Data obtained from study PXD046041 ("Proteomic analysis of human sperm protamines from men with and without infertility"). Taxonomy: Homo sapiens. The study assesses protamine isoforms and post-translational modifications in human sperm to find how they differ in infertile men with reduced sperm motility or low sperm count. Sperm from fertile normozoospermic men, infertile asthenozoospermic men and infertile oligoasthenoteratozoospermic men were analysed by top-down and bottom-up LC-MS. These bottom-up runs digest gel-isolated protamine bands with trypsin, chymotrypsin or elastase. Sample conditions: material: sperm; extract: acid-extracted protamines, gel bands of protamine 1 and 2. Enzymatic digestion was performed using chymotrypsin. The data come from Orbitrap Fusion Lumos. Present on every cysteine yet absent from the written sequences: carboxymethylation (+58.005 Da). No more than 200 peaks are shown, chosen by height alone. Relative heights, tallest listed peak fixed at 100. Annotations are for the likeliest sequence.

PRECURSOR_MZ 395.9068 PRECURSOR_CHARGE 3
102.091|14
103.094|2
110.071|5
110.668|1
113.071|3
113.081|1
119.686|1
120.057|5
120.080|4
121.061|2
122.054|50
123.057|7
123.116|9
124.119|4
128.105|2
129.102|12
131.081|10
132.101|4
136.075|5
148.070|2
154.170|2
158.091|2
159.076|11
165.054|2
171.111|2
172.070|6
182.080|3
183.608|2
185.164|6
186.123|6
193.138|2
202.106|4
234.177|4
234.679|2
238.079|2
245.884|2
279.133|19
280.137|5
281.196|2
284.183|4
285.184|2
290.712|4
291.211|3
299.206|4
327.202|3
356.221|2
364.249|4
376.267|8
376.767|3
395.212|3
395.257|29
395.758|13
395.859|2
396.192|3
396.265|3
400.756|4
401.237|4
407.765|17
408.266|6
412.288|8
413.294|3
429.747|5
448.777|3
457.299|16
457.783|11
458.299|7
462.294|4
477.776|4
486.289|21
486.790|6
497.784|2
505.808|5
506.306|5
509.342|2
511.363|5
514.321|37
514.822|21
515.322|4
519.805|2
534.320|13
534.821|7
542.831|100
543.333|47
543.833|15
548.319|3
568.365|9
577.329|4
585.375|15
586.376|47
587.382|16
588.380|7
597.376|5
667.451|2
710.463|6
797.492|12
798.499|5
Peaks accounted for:
132.101	y1
364.249	y6 2+
407.765	y7 2+
457.299	y8 2+
514.321	y9 2+
542.831	y10 2+
159.076	b2
597.376	y5-NH3
710.463	y6-NH3
797.492	y7-NH3
505.808	y9-NH3 2+
534.320	y10-NH3 2+
131.081	a2
408.266	y7 2+ M+1
506.306	y9-NH3 2+ M+1
514.822	y9 2+ M+1
515.322	y9 2+ M+2
534.821	y10-NH3 2+ M+1
543.333	y10 2+ M+1
543.833	y10 2+ M+2
798.499	y7-NH3 M+1
Plausible peptides:
- TGNVSIRGRIL - firm, 99%
Calculated monoisotopic mass: 1184.6990 Da
Explained intensity: 42%
Bonds covered: 6 of 10
Source protein: Small ribosomal subunit protein uS17 (RPS11, P62280)
Observed mass: 1184.699 Da
Residues the ladder does not order: I6-I10